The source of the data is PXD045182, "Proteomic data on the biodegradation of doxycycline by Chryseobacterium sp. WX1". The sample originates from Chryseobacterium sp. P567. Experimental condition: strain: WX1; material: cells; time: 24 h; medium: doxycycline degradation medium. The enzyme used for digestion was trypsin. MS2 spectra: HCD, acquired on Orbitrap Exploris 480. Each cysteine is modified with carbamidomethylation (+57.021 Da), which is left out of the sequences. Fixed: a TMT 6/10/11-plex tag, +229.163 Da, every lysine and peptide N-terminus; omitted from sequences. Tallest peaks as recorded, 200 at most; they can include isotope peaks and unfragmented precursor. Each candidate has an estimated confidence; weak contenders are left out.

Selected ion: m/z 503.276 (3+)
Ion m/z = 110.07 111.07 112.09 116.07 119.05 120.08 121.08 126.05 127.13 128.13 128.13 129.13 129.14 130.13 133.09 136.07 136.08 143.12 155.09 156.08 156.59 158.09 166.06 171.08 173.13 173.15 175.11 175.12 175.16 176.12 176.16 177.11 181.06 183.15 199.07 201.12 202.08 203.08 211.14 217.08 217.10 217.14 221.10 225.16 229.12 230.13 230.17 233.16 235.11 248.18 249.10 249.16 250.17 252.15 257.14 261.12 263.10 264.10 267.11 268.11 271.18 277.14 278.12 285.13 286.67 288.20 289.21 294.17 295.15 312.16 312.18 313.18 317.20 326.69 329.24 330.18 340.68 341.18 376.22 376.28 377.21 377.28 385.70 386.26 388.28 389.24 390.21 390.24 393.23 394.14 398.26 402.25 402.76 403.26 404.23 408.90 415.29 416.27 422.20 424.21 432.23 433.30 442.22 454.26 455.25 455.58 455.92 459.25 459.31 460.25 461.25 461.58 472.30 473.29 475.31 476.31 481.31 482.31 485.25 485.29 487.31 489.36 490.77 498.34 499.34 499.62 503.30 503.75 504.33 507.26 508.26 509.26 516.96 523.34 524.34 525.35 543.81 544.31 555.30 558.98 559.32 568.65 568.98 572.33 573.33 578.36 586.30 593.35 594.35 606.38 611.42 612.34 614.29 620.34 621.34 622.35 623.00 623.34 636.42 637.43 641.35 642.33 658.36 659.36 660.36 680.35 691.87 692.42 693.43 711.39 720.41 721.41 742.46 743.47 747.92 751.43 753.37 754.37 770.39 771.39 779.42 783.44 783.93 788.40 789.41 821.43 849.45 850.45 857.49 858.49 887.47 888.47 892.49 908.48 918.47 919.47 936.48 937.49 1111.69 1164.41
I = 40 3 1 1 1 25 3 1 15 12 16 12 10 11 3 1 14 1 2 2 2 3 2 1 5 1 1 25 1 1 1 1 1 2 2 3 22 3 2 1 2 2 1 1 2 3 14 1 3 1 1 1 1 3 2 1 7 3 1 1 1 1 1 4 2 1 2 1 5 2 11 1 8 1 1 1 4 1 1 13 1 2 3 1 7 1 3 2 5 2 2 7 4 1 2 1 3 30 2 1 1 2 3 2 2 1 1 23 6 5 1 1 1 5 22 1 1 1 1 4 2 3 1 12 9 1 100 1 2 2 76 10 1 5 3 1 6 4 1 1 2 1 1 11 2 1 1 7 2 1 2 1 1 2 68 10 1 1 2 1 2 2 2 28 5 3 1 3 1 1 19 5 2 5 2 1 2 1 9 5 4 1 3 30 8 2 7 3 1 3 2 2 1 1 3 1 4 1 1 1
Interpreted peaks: 175.12: y1 +R, 312.18: y2 +H, 156.59: y2²⁺, 459.25: y3 +F, 230.13: y3²⁺, 572.33: y4 +L, 286.67: y4²⁺, 659.36: y5 +S, 330.18: y5²⁺, 788.40: y6 +E, 887.47: y7 +V, 393.23: b1 +Y, 508.26: b2 +N[+0.9840], 621.34: b3 +L, 720.41: b4 +V, 849.45: b5 +E, 936.48: b6 +S, 158.09: y1-NH3, 294.17: y2-H2O, 295.15: y2-NH3, 442.22: y3-NH3, 555.30: y4-NH3, 641.35: y5-H2O, 642.33: y5-NH3, 770.39: y6-H2O, 385.70: y6-H2O²⁺, 918.47: b6-H2O, 593.35: a3, 692.42: a4, 908.48: a6, 173.13: SL-CO internal, 199.07: ES-H2O internal, 201.12: SL internal, 217.08: ES internal, 229.12: N[+0.9840]L internal, 257.14: FH-CO internal, 285.13: FH internal, 485.25: SLFH internal, 110.07: imm(H), 112.09: imm(R-NH3), 120.08: imm(F), 136.08: imm(Y), 230.17: intact tag, 127.13: reporter, 128.13: reporter, 128.13: reporter, 129.13: reporter, 129.14: reporter, 130.13: reporter, 111.07: imm(H)+i, 121.08: imm(F)+i, 176.12: y1+i, 313.18: y2+i, 460.25: y3+i, 461.25: y3+2i, 509.26: b2+i, 573.33: y4+i, 594.35: a3+i, 622.35: b3+i, 660.36: y5+i, 693.43: a4+i, 721.41: b4+i, 789.41: y6+i, 850.45: b5+i, 888.47: y7+i, 919.47: b6-H2O+i, 937.49: b6+i
Best hit: YN[+0.9840]LVESLFHR (confidence 0.99)
Modifications: deamidation on N2 | Molecular formula: C67[13C]4H107N16[15N]O19 | Matched intensity: 57% | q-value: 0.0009 | Observed mass: 1506.806 Da